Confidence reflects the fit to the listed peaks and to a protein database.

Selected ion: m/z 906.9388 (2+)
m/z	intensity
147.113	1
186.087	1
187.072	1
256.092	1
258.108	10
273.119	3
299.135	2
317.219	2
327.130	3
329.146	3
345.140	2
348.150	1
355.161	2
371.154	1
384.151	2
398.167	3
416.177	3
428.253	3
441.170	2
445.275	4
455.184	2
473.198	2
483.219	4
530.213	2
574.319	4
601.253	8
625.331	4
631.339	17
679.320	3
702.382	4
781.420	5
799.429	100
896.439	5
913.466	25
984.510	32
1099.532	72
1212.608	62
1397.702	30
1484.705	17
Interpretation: AADASGQIDANPAGEQGLK, near certain
Modifications: none
Error: -1.1 ppm
Intensity explained: 91%
Bonds covered: 15 of 18
Neutral mass: 1811.863 Da
Fragment matches:
ion	m/z
y1	147.11
y3	317.22
y4	445.28
y5	574.32
y6	631.34
y7	702.38
y8	799.43
y9	913.47
y10	984.51
y11	1099.53
y12	1212.61
y14	1397.70
b3	258.11
b4	329.15
b5	416.18
b6	473.20
b7	601.25
y4-NH3	428.25
y8-H2O	781.42
y9-NH3	896.44
b5-H2O	398.17
b6-H2O	455.18
internal GQ	186.09
internal AD	187.07
internal SGQ	273.12
internal ADAS	345.14
internal PAGE	355.16
internal PAGEQ	483.22

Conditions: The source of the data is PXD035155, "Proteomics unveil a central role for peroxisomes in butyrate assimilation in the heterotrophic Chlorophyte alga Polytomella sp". Biological source: Polytomella sp. SAG 198.80. The sample: strain: SAG 198.80; material: cells; medium: HAP medium with acetate (1 gC/L); time: exponential growth phase. The sample was digested using trypsin. Mass spectrometer: Q Exactive HF.